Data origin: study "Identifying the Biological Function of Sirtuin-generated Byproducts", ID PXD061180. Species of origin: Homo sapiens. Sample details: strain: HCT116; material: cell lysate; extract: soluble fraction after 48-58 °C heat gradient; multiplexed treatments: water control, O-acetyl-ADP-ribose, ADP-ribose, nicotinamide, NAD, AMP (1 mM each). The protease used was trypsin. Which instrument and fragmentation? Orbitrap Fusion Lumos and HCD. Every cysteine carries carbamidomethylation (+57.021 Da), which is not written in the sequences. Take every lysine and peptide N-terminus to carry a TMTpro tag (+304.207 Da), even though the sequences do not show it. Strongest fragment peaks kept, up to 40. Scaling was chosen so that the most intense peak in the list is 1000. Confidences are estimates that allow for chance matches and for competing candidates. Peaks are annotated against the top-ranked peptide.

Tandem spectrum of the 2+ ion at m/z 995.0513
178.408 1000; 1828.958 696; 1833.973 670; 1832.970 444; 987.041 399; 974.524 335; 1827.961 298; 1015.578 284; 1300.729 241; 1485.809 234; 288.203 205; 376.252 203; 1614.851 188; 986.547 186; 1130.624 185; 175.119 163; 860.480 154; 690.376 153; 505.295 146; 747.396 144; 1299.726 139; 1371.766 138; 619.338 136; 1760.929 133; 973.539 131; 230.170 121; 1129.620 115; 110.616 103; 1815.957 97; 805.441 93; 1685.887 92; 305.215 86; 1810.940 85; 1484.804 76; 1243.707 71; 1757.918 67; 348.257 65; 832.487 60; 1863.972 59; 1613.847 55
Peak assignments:
- 175.119: y1 +R
- 288.203: y2 +L
- 805.441: y7
- 1015.578: y9 +PI
- 1129.620: y10 +N
- 1299.726: y12 +GL
- 1484.804: y14 +NA
- 1613.847: y15 +E
- 376.252: b1 +A
- 505.295: b2 +E
- 619.338: b3 +N
- 690.376: b4 +A
- 747.396: b5 +G
- 860.480: b6 +L
- 974.524: b7 +N
- 348.257: a1
- 832.487: a6
- 305.215: whole tag
Likeliest peptide: AENAGLNPISTVTELR, probability 99%
Molecular formula: C79[13C]7H146N22[15N]2O29
Theoretical neutral mass: 1988.0863 Da
Precursor error: +0.9 ppm
Explained intensity: 32%
Source protein: T-complex protein 1 subunit delta (CCT4, P50991)
Location: 466-481
Measured neutral mass: 1988.088 Da
Peptide ends: one end was not made by the enzyme
Stretches of unproven order: P8-I9, S10-E14